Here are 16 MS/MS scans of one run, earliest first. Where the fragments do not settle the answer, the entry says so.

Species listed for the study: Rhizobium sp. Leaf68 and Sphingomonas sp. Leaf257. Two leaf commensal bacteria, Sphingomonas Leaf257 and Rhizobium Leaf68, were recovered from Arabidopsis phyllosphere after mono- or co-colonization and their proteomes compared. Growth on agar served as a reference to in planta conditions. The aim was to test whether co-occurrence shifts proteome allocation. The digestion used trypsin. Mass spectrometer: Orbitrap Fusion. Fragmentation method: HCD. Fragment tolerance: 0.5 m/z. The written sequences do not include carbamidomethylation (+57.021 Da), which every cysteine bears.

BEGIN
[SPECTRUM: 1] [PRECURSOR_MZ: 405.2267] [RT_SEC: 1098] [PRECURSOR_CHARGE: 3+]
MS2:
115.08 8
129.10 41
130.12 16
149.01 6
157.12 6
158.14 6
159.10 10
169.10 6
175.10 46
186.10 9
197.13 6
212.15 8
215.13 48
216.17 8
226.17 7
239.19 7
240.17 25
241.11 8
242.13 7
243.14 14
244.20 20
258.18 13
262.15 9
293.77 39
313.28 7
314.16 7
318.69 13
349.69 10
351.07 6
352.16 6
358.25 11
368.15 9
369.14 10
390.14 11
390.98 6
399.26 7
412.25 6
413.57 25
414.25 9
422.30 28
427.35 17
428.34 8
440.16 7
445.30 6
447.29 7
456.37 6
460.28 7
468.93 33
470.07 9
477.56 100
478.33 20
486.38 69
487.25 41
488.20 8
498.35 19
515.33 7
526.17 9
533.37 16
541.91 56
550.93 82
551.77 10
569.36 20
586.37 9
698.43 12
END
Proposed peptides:
* LEQQEAALRR | 99%
Intensity explained: 38%
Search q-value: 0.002
Matched peaks: 158.14 (y1-NH3), 175.10 (y1), 215.13 (a2), 243.14 (b2), 258.18 (y4(2+)), 293.77 (y5(2+)), 313.28 (y2-H2O), 314.16 (y2-NH3), 358.25 (y6(2+)), 422.30 (y7(2+)), 427.35 (y3-NH3), 486.38 (y8(2+)), 498.35 (y4-NH3), 515.33 (y4), 550.93 (y9(2+)), 586.37 (y5)

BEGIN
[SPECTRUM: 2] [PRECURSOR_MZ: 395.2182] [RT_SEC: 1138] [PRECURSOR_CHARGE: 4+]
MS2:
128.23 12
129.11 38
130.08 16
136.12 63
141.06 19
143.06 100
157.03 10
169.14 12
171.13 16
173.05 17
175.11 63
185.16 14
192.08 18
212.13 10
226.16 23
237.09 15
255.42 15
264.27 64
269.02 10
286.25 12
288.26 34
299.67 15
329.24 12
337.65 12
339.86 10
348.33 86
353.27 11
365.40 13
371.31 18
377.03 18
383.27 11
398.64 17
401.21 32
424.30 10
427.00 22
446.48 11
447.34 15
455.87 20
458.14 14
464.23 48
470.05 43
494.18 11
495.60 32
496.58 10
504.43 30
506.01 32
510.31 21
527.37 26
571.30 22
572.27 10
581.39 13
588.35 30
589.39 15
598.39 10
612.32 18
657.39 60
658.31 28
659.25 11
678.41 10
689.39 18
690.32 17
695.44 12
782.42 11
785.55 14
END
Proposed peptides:
* GIERDPNTPAPVRR | 98%
Intensity explained: 37%
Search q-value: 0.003
Matched peaks: 143.06 (a2), 171.13 (b2), 175.11 (y1), 264.27 (y4(2+)), 286.25 (b5(2+)), 348.33 (y6(2+)), 455.87 (y8(2+)), 470.05 (y12(3+)), 504.43 (y9(2+)), 527.37 (y4), 571.30 (b5), 572.27 (b5 iso1), 581.39 (y5-NH3), 598.39 (y5), 678.41 (y6-NH3), 695.44 (y6), 782.42 (b7)

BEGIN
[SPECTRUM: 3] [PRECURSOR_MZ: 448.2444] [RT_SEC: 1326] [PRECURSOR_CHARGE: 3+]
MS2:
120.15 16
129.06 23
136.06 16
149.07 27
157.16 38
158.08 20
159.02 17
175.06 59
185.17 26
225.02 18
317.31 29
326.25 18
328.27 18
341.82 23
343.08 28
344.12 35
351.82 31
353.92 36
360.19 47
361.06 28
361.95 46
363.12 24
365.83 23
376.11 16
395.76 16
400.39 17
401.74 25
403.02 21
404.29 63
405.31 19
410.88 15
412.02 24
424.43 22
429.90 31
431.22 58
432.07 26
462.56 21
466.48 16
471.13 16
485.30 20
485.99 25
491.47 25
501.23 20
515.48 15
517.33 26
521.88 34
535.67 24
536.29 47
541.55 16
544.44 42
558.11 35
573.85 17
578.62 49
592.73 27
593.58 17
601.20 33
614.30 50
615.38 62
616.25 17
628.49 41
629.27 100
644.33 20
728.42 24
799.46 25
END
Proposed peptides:
* RSGEQAVALAGQR | 99%
Intensity explained: 31%
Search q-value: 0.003
Matched peaks: 129.06 (a1), 157.16 (y1-H2O), 175.06 (y1), 360.19 (y3), 400.39 (b8(2+)), 431.22 (y4), 521.88 (y10(2+)), 544.44 (y5), 558.11 (b5), 615.38 (y6), 616.25 (y6 iso1), 629.27 (b6), 728.42 (b7), 799.46 (b8)

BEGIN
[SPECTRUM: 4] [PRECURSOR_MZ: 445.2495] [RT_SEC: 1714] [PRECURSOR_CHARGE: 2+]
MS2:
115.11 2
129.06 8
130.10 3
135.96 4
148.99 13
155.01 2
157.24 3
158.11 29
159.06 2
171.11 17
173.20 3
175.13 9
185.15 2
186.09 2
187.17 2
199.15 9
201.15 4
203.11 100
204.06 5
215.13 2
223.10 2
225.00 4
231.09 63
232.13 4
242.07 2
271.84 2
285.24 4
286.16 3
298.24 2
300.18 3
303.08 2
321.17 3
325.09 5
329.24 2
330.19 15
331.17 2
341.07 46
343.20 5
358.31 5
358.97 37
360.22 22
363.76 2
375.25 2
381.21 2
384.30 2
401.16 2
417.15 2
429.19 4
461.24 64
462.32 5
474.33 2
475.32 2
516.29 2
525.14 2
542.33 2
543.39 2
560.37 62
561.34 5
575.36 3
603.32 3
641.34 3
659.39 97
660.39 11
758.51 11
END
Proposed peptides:
* MVVVTGAGR | 99%
Intensity explained: 69%
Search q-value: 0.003
From protein: Bifunctional protein GlmU (glmU, A0A7Y7QUD4)
Matched peaks: 158.11 (y1-NH3), 175.13 (y1), 203.11 (a2), 215.13 (y2-NH3), 231.09 (b2), 232.13 (y2), 285.24 (y3-H2O), 330.19 (b3), 343.20 (y4-NH3), 360.22 (y4), 429.19 (b4), 461.24 (y5), 462.32 (y5 iso1), 542.33 (y6-H2O), 543.39 (y6-NH3), 560.37 (y6), 561.34 (y6 iso1), 659.39 (y7), 660.39 (y7 iso1), 758.51 (y8)

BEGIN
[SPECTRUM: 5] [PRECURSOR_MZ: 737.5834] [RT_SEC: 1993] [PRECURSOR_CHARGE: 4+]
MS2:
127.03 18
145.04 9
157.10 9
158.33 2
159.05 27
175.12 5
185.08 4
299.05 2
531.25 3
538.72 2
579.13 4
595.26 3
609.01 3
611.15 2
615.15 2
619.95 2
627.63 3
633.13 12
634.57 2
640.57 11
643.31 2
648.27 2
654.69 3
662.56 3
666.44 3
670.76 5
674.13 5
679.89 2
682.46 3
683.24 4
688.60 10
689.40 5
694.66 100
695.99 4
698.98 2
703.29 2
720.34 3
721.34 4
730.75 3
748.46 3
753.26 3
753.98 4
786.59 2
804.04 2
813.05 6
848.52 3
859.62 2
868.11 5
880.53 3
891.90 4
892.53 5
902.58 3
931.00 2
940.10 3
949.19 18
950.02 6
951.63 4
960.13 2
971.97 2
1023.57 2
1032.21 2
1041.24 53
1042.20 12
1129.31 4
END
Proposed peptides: none found

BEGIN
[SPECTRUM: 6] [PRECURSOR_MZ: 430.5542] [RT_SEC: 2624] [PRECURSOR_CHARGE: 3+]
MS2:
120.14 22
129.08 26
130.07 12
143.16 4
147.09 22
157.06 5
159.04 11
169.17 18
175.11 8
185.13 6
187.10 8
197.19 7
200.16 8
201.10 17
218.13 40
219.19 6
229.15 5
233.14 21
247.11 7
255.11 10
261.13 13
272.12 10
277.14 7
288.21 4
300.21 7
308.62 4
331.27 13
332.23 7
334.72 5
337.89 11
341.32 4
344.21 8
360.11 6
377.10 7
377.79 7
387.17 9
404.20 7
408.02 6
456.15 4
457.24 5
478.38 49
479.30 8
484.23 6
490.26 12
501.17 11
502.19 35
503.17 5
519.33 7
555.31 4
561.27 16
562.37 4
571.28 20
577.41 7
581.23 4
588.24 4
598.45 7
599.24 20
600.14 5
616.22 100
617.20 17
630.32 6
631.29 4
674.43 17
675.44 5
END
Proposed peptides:
* DRDDNPVFLAK | 99%
Intensity explained: 56%
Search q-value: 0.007
From protein: Peptide chain release factor 3 (prfC, A0A7Y7QV33)
Matched peaks: 120.14 (Imm-F), 129.08 (y1-H2O), 147.09 (y1), 200.16 (y2-H2O), 201.10 (y2-NH3), 218.13 (y2), 255.11 (b2-NH3), 272.12 (b2), 308.62 (b5(2+)), 331.27 (y3), 337.89 (y6(2+)), 387.17 (b3), 478.38 (y4), 479.30 (y4 iso1), 502.19 (b4), 503.17 (b4 iso1), 577.41 (y5), 616.22 (b5), 617.20 (b5 iso1), 674.43 (y6), 675.44 (y6 iso1)

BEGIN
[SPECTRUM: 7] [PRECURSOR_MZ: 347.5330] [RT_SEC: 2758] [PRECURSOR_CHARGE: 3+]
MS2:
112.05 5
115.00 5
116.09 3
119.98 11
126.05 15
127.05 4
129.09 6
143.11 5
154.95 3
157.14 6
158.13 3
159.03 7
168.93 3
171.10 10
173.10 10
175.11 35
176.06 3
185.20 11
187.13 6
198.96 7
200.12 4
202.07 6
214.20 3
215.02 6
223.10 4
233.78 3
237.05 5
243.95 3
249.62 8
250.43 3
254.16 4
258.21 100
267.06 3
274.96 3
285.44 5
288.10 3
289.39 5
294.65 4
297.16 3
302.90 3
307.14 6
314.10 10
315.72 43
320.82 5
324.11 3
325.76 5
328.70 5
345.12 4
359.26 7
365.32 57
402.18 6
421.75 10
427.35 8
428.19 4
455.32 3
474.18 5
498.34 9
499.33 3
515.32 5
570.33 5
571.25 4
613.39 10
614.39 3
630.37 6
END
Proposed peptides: none found

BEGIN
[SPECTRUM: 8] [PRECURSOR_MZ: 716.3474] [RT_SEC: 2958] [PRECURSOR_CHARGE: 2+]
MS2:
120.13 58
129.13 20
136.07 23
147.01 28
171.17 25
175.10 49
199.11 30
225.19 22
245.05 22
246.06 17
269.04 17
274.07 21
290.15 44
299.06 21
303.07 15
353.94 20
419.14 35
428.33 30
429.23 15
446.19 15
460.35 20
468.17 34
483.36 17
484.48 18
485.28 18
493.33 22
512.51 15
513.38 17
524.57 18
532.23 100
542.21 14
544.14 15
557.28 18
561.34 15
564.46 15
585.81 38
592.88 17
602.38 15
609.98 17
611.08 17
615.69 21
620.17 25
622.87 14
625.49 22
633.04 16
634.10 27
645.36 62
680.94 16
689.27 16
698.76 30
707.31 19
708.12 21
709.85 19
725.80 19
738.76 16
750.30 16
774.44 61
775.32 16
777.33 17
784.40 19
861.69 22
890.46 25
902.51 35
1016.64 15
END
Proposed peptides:
* FNGPNQEILEDR | 99%
Intensity explained: 33%
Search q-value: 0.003
Matched peaks: 175.10 (y1), 245.05 (b2-NH3), 290.15 (y2), 419.14 (y3), 532.23 (y4), 557.28 (y9(2+)), 585.81 (y10(2+)), 645.36 (y5), 707.31 (p-H2O(2+)), 774.44 (y6), 775.32 (y6 iso1), 902.51 (y7), 1016.64 (y8)

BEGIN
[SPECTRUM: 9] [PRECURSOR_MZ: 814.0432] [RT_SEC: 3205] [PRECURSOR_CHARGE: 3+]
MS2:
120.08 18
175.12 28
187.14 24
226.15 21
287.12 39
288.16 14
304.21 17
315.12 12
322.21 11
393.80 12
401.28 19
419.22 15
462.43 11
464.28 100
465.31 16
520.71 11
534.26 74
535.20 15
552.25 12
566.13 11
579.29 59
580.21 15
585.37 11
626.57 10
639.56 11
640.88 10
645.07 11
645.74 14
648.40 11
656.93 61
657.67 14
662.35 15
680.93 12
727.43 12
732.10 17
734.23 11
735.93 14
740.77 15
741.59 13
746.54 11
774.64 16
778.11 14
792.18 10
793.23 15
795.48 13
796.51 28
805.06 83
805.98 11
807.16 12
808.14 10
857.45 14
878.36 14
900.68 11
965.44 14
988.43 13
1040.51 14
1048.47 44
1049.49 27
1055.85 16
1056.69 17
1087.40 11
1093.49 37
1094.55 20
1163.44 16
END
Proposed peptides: no peptide assigned

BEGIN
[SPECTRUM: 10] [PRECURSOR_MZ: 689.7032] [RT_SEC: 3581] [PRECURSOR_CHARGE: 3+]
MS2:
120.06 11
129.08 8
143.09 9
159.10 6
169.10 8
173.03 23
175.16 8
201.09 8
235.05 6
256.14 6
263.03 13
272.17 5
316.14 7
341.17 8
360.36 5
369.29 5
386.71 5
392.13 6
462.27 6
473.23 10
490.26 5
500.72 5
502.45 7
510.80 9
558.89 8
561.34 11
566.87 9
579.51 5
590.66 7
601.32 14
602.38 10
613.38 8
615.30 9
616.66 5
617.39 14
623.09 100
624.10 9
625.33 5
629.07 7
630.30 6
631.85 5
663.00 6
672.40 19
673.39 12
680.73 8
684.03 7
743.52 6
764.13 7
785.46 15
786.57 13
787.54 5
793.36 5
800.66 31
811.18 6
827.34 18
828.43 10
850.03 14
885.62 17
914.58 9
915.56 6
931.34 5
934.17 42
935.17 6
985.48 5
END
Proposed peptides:
* SIPAVNQTVHRPSGMGLFR | 99%
Intensity explained: 42%
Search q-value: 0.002
From protein: Cell division protein FtsA (ftsA, A0ABU5LRW8)
Matched peaks: 120.06 (Imm-F), 173.03 (a2), 175.16 (y1), 201.09 (b2), 369.29 (b4), 510.80 (y9(2+)), 579.51 (y10(2+)), 623.09 (y5 or y17(3+)), 629.07 (y11(2+)), 743.52 (y13(2+)), 793.36 (b8-H2O), 800.66 (y14(2+)), 850.03 (y15(2+)), 885.62 (y16(2+)), 934.17 (y17(2+))

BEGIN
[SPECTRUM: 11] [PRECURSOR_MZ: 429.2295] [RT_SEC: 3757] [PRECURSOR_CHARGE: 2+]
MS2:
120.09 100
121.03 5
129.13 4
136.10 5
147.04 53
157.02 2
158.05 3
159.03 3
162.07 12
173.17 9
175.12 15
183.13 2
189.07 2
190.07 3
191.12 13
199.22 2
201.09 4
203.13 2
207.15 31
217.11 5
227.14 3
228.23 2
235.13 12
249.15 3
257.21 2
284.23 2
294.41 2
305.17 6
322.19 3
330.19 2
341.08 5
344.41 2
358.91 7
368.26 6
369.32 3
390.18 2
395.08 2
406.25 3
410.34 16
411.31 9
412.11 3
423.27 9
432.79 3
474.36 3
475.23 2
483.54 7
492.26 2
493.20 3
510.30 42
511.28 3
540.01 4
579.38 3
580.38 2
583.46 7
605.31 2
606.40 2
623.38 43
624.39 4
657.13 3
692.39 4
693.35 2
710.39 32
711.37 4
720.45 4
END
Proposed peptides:
* FSLSTFR | 98%
Intensity explained: 40%
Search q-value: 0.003
Matched peaks: 175.12 (y1), 207.15 (a2), 217.11 (b2-H2O), 235.13 (b2), 305.17 (y2-NH3), 322.19 (y2), 330.19 (b3-H2O), 406.25 (y3-NH3), 423.27 (y3), 492.26 (y4-H2O), 510.30 (y4), 511.28 (y4 iso1), 605.31 (y5-H2O), 623.38 (y5), 624.39 (y5 iso1), 692.39 (y6-H2O), 710.39 (y6), 711.37 (y6 iso1)

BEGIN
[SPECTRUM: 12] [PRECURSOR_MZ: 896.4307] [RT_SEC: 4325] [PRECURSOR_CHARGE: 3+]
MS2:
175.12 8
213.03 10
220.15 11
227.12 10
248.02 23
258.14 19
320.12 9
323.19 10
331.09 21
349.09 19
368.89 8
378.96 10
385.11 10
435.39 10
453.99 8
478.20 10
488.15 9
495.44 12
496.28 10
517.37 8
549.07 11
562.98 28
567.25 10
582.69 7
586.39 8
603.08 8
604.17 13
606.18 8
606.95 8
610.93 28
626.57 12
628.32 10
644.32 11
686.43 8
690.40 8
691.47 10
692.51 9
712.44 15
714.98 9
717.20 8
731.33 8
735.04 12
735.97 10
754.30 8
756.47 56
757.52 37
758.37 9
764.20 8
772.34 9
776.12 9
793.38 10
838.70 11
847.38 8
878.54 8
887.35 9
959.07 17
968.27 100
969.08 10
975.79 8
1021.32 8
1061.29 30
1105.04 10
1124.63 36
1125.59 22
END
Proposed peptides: unidentified

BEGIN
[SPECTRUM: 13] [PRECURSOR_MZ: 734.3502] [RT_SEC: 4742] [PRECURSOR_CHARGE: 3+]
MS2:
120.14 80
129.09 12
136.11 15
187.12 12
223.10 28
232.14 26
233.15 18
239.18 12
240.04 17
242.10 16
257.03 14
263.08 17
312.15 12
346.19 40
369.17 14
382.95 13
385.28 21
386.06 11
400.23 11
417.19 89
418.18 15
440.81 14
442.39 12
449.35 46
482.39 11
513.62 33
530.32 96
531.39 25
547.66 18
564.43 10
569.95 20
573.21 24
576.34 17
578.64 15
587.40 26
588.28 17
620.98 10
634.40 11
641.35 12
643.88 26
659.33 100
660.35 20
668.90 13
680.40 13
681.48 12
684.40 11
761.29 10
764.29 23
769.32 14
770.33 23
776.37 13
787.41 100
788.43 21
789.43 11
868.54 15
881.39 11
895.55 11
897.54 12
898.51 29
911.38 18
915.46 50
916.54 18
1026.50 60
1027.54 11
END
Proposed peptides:
* SYDRNQFDFLQQELANGR | 99%
Intensity explained: 63%
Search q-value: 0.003
From protein: TonB-dependent receptor (N4G62_12820, A0ABU5LSJ4)
Matched peaks: 120.14 (Imm-F), 136.11 (Imm-Y), 223.10 (a2), 232.14 (y2), 346.19 (y3), 382.95 (b6(2+)), 400.23 (y4-NH3), 417.19 (y4), 418.18 (y4 iso1), 513.62 (b8(2+)), 530.32 (y5), 531.39 (y5 iso1), 587.40 (b9(2+)), 641.35 (y6-H2O), 643.88 (b10(2+)), 659.33 (y6), 660.35 (y6 iso1), 764.29 (b6), 770.33 (y7-NH3), 787.41 (y7), 788.43 (y7 iso1), 911.38 (b7), 915.46 (y8), 916.54 (y8 iso1), 1026.50 (b8), 1027.54 (b8 iso1)

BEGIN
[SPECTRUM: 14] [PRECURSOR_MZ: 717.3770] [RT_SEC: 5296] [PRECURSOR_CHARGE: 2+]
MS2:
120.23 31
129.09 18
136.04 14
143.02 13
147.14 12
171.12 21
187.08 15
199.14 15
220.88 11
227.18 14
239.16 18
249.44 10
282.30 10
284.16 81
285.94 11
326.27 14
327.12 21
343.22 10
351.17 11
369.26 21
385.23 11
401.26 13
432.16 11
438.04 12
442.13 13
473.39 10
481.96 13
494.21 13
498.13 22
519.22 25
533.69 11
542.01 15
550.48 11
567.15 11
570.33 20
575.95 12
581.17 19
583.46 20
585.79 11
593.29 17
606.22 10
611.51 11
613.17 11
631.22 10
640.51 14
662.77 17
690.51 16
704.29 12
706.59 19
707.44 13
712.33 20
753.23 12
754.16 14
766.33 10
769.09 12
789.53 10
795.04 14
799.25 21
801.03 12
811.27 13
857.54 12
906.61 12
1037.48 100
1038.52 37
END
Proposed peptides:
* IGLLPEVVDCYR | 98%
Intensity explained: 37%
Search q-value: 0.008
From protein: Cobyric acid synthase (cobQ, A0ABU5LU58)
Matched peaks: 136.04 (Imm-Y), 143.02 (a2), 171.12 (b2), 284.16 (b3), 369.26 (a4), 494.21 (b5), 498.13 (y3), 519.22 (y8(2+)), 575.95 (y9(2+)), 613.17 (y4), 712.33 (y5), 811.27 (y6), 1037.48 (y8), 1038.52 (y8 iso1)

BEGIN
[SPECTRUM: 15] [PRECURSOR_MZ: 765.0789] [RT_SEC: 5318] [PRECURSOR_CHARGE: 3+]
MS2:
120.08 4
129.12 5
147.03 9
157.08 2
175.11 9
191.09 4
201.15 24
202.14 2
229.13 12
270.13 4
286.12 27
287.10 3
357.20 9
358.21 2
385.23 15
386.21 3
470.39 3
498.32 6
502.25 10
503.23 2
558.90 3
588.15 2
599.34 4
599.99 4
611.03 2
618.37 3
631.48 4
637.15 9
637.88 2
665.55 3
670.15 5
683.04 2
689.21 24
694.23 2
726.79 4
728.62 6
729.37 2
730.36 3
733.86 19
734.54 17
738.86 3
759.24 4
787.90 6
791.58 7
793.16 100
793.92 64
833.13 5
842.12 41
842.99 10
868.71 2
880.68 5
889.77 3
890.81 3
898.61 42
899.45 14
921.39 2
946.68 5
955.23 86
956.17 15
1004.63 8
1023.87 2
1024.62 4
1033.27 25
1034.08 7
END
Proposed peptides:
* DIGVLITDHNVRETLDIVDR | 99%
Intensity explained: 51%
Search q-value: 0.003
Matched peaks: 157.08 (y1-H2O), 175.11 (y1), 201.15 (a2), 229.13 (b2), 286.12 (b3), 385.23 (b4), 386.21 (b4 iso1), 498.32 (b5), 502.25 (y4), 503.23 (y4 iso1), 637.15 (y16(3+)), 665.55 (y11(2+)), 689.21 (y18(3+)), 730.36 (y6), 733.86 (y12(2+)), 791.58 (y13(2+)), 842.12 (y14(2+)), 898.61 (y15(2+)), 955.23 (y16(2+)), 1004.63 (y17(2+)), 1033.27 (y18(2+))

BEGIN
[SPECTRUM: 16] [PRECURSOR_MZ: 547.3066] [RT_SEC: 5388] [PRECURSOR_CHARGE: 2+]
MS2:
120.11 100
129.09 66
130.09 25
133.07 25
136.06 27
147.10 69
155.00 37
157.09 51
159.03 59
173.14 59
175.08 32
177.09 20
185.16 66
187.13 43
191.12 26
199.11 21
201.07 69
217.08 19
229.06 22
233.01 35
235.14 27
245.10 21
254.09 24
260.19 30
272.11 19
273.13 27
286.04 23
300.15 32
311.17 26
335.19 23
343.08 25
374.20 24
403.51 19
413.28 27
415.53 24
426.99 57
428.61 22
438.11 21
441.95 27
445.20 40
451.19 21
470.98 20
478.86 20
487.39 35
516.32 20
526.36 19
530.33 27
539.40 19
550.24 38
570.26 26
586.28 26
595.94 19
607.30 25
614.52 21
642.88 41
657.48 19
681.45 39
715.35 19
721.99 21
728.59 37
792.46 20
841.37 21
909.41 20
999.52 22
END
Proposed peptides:
* IADLMVYLR | 80%
* another sequence or form | 20%
Matched peaks: 136.06 (Imm-Y), 157.09 (a2), 175.08 (y1), 185.16 (b2), 272.11 (a3), 300.15 (b3), 413.28 (b4), 451.19 (y3), 516.32 (a5), 526.36 (b5-H2O), 550.24 (y4), 681.45 (y5), 909.41 (y7)